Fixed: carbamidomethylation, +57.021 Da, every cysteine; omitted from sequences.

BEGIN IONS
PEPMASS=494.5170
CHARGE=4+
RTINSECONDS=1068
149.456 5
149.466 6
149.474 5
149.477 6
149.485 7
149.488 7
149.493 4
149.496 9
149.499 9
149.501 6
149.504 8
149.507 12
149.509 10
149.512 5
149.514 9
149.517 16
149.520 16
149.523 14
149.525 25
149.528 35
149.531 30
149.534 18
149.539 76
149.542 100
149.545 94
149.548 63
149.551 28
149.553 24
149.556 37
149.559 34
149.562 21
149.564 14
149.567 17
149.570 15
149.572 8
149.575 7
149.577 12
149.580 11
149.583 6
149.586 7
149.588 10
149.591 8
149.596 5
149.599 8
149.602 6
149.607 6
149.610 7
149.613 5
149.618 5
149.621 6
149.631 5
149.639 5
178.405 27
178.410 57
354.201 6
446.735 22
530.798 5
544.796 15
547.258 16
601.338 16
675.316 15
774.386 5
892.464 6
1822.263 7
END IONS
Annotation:
  446.74 b(7)^2
  544.80 b(9)^2
  547.26 y(5)
  601.34 b(10)^2
  675.32 y(6)
  774.39 y(7)
  892.46 b(7)
First choice: HRDIIEQPVLVQGNSNR (90%)
Elemental formula: C83H139N29O27
Error: -0.3 ppm
Matched intensity: 9%
Bond coverage: 5 of 16
Measured neutral mass: 1974.039 Da

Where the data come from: The origin of the sample is Homo sapiens. Experimental condition: strain: U2OS; material: cells; genotype: DMXL1-mNeonGreen tagged; extract: anti-mNeonGreen immunoprecipitate, DSSO cross-linked peptides. The sample was digested using trypsin. Instrument: Orbitrap Fusion Lumos (fragmentation by HCD).